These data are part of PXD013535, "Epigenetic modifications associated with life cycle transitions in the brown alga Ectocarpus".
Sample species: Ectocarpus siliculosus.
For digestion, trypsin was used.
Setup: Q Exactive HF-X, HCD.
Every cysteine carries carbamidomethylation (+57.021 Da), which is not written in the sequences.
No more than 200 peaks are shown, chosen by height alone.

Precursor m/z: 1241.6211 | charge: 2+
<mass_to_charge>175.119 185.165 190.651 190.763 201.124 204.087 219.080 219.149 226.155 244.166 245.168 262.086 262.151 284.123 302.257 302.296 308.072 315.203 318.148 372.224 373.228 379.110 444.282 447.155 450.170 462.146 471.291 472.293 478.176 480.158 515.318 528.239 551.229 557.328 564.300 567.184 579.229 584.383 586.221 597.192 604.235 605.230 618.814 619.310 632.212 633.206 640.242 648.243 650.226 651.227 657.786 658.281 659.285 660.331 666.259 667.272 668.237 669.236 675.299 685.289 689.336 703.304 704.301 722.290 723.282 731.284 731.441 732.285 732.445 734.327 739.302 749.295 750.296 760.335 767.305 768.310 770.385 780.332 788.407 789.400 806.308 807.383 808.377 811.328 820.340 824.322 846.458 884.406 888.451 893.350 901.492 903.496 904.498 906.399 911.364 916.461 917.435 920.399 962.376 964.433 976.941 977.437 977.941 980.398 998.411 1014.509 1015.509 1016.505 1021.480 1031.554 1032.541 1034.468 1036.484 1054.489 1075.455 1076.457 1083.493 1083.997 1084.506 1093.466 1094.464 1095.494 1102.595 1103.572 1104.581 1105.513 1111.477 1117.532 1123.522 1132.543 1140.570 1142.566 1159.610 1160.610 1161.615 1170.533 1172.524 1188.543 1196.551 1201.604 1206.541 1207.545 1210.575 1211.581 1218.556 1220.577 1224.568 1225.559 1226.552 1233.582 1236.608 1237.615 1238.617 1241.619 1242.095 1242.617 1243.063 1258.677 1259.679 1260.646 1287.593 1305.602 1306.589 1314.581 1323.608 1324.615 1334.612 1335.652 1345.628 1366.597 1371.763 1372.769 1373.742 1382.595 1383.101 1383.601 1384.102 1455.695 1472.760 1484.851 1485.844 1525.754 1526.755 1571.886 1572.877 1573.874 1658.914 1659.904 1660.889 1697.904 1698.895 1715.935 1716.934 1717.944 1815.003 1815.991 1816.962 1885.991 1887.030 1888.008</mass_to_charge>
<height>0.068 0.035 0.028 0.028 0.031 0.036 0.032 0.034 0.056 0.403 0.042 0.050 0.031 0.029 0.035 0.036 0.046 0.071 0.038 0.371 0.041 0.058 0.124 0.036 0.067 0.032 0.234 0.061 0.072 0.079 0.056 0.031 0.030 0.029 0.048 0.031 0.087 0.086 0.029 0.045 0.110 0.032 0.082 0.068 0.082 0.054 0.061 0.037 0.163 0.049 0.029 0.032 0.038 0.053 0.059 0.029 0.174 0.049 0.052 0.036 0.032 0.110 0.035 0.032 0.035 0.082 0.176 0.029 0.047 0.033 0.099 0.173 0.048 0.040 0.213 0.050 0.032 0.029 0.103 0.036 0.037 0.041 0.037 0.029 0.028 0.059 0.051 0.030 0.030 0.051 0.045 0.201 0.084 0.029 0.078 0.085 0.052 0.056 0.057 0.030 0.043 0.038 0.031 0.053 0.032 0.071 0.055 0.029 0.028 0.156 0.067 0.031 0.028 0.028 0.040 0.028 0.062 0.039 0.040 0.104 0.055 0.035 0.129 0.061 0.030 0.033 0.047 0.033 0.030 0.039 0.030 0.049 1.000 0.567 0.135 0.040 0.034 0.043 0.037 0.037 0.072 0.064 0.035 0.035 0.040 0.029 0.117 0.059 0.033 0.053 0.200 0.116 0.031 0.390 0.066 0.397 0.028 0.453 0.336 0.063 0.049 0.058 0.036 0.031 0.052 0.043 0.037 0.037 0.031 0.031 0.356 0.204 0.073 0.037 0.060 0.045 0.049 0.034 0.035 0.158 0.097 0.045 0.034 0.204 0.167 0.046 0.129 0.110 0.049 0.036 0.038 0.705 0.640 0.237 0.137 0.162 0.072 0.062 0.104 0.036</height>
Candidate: TSTCM(+15.99)AVGSSLLVGAQGDFIVGAPK
Chance of being right: 99%
Mods: oxidation on M5
Calculated monoisotopic mass: 2481.2243 Da
Matched intensity: 66%
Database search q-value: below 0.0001
Protein's organism: Ectocarpus siliculosus
Measured neutral mass: 2481.228 Da
Peaks accounted for: 1159.61 y12, 1715.94 y18, 1716.93 y18 M+1, 1160.61 y12 M+1, 1258.68 y13, 244.17 y2, 1241.62 precursor++, 372.22 y4, 1371.76 y14, 1259.68 y13 M+1, 1717.94 y18 M+2, 471.29 y5, 767.31 b7, 1571.89 y16, 1372.77 y14 M+1, 903.50 y9, 731.44 y7, 668.24 b6, 749.30 b7-H2O, 1572.88 y16 M+1, 650.23 b6-H2O, 1815.99 y19 M+1, 1484.85 y15, 1031.55 y10, 1815.00 y19, 1161.62 y12 M+2, 1102.60 y11, 1658.91 y17, 1224.57 b12, 1659.90 y17 M+1, 703.30 b7-CH4SO, 1093.47 b11-H2O, 1485.84 y15 M+1, 584.38 y6, 904.50 y9 M+1, 480.16 internal TCM(+15.99)A, 911.36 b9, 478.18 internal CM(+15.99)AV, 1206.54 b12-H2O, 315.20 y3, 1014.51 y10-NH3, 450.17 b4, 1207.55 b12-H2O M+1, 640.24 a6, 472.29 y5 M+1, 824.32 b8, 1305.60 b13-H2O, 379.11 internal CM(+15.99)A, 226.16 y2-H2O, 1015.51 y10-NH3 M+1, 1094.46 b11-H2O M+1, 980.40 b10-H2O, 1323.61 b13, 846.46 y8, 893.35 b9-H2O, 768.31 b7 M+1, 262.09 internal TC, 1142.57 y12-NH3, 669.24 b6 M+1, 651.23 b6-H2O M+1, 750.30 b7-H2O M+1, 1111.48 b11, 732.45 y7 M+1, 1573.87 y16 M+2, 308.07 internal CM(+15.99), 597.19 b5, 1324.62 b13 M+1, 245.17 y2 M+1, 373.23 y4 M+1, 760.34 b8-CH4SO, 1698.90 y18-H2O M+1, 318.15 internal M(+15.99)AV, 806.31 b8-H2O, 1697.90 y18-H2O, 704.30 b7-CH4SO M+1, 998.41 b10, 219.08 internal M(+15.99)A, 201.12 internal SL, 1016.51 y10-NH3 M+2